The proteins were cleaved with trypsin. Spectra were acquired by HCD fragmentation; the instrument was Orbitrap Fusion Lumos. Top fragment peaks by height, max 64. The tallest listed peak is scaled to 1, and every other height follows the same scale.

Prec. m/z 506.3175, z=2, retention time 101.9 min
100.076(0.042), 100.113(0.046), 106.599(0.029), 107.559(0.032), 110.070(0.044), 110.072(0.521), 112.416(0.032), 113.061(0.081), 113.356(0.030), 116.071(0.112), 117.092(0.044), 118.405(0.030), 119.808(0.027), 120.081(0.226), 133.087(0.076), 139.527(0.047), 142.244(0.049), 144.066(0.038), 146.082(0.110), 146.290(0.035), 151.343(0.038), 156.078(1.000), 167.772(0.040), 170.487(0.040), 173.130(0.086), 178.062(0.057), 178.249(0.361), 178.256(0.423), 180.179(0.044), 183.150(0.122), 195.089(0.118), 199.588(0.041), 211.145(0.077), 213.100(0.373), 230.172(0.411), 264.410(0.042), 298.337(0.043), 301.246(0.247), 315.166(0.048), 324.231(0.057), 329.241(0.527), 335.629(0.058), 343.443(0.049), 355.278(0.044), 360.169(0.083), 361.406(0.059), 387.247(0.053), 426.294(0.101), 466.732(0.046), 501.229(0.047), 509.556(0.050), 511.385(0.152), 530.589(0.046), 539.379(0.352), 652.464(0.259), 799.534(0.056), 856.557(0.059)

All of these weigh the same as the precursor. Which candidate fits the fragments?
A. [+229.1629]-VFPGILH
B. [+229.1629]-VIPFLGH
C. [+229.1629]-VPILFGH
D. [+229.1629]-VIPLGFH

Answer: C

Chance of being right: 98%
Peak identities:
- 156.078: y1
- 329.241: b1
- 110.072: imm H
- 230.172: whole tag
- 213.100: y2
- 539.379: b3
- 652.464: b4
- 301.246: a1
- 120.081: imm F
- 511.385: a3
- 183.150: PI-CO internal
- 195.089: y2-H2O
- 426.294: b2
- 360.169: y3
- 211.145: PI internal
- 856.557: b6
- 324.231: PIL internal
- 799.534: b5